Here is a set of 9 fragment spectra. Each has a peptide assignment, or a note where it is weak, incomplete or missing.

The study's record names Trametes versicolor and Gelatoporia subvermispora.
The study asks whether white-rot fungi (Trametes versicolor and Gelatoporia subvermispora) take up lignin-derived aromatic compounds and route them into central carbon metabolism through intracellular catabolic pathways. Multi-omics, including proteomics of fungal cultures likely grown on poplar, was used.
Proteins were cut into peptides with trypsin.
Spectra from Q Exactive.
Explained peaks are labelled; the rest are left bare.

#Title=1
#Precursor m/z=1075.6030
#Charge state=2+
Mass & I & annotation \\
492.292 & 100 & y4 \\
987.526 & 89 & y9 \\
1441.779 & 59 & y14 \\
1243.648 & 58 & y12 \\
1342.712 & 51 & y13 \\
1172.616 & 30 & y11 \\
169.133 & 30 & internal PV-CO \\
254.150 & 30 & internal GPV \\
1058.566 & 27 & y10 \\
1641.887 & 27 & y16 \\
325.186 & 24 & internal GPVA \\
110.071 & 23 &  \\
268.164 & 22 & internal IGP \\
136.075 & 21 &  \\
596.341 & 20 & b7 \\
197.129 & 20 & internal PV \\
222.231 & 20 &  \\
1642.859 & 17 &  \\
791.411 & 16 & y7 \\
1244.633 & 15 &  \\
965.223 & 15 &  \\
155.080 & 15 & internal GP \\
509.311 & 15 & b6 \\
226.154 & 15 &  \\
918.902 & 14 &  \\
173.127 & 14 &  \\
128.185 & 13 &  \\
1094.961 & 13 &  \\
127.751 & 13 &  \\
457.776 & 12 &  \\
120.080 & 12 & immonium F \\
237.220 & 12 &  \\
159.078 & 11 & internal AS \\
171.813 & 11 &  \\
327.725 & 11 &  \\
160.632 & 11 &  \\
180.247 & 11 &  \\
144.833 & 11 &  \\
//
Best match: AIGPVASLVVANAPVSPDGFLR
Estimated probability: 0.90
Modifications: none; Chemical formula: C98H160N26O28; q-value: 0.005; Measured neutral mass: 2149.191 Da

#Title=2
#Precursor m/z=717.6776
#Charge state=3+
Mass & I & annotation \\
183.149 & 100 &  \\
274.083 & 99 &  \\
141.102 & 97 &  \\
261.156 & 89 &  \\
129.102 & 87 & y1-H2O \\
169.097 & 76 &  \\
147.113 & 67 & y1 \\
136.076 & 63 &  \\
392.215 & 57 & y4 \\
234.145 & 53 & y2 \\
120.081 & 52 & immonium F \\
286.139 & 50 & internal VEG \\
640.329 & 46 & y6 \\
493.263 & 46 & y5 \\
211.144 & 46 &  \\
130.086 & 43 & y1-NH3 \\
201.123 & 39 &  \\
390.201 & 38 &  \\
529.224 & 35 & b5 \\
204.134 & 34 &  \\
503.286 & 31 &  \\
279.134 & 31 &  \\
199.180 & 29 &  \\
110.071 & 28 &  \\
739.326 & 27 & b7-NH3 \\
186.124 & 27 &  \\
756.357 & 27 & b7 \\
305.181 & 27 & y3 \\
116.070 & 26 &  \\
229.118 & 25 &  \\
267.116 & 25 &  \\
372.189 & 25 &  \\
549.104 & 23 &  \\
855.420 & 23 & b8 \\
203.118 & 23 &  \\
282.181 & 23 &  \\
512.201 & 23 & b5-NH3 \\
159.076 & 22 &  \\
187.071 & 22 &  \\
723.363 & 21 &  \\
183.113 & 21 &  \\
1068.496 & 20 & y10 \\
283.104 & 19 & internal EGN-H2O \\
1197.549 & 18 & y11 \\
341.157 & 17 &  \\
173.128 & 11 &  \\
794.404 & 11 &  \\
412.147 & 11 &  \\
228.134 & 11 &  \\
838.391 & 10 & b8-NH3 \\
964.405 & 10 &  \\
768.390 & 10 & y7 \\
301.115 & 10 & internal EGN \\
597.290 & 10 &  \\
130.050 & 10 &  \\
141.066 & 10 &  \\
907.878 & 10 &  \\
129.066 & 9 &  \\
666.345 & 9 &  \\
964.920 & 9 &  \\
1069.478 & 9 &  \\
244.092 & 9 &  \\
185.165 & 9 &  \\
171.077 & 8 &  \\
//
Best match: LGEDNINVVEGNEQFTSASK
Estimated probability: 0.75
Measured neutral mass: 2150.011 Da

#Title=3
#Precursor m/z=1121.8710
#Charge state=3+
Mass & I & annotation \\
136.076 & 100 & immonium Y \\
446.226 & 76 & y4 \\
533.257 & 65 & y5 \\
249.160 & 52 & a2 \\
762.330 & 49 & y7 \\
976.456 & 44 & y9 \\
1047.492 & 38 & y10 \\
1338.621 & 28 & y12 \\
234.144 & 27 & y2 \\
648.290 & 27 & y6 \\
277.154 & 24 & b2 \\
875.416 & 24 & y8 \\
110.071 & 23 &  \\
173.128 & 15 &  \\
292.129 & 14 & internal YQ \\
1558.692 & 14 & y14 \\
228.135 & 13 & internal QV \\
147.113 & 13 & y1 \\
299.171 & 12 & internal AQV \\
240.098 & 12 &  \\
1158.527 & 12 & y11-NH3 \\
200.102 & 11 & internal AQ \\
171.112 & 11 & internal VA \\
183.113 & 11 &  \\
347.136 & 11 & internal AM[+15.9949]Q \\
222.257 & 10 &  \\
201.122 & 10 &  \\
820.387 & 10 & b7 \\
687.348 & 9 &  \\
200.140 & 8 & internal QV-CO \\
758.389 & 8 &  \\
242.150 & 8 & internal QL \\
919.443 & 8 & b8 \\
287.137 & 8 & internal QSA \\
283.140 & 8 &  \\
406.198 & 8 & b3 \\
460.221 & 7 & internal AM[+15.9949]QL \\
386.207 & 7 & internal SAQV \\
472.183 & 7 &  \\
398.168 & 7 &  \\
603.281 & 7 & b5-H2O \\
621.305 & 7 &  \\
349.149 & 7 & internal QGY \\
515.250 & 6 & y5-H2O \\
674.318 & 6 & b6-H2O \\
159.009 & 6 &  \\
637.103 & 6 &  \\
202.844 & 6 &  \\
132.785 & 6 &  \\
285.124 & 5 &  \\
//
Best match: YLEQSAQVAM[+15.9949]QLLNAQGYYQATINDSPDSK via the M+1 peak
Estimated probability: 0.90
Modifications: oxidation on M10; Chemical formula: C145H224N38O52S; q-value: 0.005; Measured neutral mass: 3362.591 Da (M+1 peak)

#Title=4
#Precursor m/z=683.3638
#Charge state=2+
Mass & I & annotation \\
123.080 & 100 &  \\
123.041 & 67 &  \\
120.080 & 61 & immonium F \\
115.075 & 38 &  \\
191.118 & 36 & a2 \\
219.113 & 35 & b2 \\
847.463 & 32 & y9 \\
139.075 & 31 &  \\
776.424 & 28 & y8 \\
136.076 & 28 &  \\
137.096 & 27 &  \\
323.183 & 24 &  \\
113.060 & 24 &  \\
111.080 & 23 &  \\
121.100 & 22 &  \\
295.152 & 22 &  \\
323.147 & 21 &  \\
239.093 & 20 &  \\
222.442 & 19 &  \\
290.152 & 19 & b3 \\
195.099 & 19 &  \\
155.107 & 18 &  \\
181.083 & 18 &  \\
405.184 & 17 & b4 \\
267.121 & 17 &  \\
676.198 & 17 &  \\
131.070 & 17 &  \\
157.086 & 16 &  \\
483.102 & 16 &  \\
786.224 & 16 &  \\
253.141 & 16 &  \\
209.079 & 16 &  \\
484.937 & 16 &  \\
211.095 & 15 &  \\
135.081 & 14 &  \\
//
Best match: AFADIAATGATTVR via the M+1 peak
Estimated probability: 0.75
Measured neutral mass: 1364.713 Da (M+1 peak)

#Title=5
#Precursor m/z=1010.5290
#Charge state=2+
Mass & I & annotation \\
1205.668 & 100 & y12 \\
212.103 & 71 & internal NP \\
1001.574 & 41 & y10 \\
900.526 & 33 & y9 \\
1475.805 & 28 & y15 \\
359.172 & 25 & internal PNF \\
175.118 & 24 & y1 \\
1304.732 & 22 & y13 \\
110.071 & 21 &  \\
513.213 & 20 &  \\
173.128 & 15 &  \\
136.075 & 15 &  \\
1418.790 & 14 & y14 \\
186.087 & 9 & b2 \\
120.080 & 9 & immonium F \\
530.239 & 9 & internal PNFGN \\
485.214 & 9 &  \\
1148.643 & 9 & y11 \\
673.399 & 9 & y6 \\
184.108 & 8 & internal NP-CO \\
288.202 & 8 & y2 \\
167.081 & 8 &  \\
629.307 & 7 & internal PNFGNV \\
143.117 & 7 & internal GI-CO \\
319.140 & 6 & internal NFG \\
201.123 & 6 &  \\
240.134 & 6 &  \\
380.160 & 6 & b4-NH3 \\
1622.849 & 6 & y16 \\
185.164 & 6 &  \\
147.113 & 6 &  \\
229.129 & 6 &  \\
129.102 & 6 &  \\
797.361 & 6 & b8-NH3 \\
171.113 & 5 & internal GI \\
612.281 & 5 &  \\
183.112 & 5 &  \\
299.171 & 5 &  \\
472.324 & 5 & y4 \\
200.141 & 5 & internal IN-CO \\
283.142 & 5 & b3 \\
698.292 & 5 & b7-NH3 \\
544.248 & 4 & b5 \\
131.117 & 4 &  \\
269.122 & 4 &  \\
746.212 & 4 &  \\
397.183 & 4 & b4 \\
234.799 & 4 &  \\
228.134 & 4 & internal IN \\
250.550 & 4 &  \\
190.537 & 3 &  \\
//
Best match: ANPNFGNVGFTGGINSAILR via the M+1 peak
Estimated probability: 0.99
Modifications: none; Chemical formula: C89H139N27O27; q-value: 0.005; Measured neutral mass: 2019.043 Da (M+1 peak)

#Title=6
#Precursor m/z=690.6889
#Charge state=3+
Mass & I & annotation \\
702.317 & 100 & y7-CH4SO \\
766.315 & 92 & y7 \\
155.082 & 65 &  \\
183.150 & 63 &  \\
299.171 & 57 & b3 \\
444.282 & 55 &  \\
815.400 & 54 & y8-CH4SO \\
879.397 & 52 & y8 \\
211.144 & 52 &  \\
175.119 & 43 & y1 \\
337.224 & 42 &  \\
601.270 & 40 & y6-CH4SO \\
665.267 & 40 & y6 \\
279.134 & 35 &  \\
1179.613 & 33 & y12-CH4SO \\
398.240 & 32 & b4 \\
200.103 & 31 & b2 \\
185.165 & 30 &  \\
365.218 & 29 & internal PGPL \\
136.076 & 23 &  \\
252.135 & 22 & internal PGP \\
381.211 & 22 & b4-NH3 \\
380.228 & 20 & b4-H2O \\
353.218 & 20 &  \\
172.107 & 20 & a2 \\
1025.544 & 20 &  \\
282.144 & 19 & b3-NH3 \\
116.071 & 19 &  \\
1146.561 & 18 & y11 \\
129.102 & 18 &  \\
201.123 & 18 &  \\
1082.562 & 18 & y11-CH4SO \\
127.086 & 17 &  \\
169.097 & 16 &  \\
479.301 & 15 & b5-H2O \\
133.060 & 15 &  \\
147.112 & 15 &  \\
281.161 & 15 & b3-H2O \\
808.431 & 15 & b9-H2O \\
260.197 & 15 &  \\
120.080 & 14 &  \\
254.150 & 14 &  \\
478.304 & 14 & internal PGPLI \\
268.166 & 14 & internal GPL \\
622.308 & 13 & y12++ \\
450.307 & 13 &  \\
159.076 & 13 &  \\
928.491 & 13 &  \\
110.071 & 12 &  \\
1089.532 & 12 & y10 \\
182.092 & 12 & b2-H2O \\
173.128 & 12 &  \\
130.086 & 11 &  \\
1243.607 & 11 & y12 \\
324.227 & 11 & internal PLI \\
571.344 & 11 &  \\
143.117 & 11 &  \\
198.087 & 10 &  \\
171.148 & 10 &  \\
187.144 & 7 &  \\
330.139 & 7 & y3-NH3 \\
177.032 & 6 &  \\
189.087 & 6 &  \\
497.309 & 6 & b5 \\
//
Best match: QAVVVNGGTPGPLITGNM[+15.9949]GDR via the M+1 peak
Estimated probability: 0.98
Modifications: oxidation on M18; Chemical formula: C86H145N27O30S; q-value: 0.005; Measured neutral mass: 2069.045 Da (M+1 peak)

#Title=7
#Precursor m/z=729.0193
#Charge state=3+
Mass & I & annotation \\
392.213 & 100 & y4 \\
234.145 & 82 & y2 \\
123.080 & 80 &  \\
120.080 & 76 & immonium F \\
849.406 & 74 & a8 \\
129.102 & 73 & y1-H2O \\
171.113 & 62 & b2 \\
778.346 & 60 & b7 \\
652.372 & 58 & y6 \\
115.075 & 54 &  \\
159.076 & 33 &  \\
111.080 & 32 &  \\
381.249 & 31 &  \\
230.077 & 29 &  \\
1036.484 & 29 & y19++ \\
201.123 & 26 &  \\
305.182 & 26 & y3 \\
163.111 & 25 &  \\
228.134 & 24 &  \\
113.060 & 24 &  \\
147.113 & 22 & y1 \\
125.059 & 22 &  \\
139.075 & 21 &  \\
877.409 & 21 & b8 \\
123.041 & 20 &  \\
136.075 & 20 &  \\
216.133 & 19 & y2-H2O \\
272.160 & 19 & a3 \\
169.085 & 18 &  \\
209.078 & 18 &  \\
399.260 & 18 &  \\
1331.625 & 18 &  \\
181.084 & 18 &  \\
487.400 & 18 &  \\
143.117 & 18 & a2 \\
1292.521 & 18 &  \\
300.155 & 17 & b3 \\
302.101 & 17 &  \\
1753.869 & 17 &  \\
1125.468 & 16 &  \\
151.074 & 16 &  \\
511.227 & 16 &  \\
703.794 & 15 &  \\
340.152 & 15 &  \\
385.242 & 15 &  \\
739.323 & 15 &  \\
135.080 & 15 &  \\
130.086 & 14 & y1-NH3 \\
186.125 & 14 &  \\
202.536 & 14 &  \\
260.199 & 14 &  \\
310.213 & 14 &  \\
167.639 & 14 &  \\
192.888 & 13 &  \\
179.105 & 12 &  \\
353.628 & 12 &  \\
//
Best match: LGEDNINVVEGNEQFISASK with a sodium ion in place of a proton (+21.982 Da); the site is not settled
Estimated probability: 0.90
Measured neutral mass: 2184.036 Da

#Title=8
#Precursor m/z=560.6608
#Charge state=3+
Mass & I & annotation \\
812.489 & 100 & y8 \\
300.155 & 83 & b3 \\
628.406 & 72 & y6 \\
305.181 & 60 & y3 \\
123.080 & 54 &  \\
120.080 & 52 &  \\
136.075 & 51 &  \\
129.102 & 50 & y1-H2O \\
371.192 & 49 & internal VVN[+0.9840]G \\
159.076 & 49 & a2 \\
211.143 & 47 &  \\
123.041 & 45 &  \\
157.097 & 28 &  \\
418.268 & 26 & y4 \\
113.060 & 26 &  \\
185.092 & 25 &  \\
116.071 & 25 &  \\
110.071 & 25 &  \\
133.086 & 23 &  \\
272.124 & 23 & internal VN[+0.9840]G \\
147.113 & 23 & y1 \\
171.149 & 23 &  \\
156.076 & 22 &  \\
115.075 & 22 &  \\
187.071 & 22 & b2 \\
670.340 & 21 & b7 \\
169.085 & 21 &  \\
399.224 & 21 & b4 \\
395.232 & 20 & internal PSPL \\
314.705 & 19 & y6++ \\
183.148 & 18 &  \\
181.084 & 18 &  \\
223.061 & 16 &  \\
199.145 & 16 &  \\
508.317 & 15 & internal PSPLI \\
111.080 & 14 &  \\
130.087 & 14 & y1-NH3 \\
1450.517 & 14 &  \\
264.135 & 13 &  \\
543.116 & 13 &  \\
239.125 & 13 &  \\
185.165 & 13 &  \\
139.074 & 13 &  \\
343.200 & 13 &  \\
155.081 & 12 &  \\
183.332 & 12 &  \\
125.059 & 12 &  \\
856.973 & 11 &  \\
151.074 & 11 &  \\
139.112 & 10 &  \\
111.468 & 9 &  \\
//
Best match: DAIVVN[+0.9840]GVVPSPLITGK
Estimated probability: 0.90
Modifications: deamidation on N6; Chemical formula: C76H130N18O24; Measured neutral mass: 1678.961 Da

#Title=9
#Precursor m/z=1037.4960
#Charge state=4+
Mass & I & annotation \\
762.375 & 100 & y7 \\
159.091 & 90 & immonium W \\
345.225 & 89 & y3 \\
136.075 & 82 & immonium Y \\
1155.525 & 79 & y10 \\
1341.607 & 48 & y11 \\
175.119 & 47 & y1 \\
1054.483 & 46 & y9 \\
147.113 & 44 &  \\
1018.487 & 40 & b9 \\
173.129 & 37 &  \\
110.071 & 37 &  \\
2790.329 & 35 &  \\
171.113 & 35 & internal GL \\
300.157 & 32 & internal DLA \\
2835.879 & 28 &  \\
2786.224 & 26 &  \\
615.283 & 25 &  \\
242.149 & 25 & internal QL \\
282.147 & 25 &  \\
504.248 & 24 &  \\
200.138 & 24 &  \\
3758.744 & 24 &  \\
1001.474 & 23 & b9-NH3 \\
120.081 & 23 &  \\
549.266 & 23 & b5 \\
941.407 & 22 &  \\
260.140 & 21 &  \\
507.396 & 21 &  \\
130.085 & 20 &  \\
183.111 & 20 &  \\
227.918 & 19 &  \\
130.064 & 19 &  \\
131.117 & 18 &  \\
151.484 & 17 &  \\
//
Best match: TYANVQQNVGM[+15.9949]GVQLSDLASVPTTWQWTYESQSDGLR via the M+1 peak
Estimated probability: 0.55
Measured neutral mass: 4145.955 Da (M+1 peak)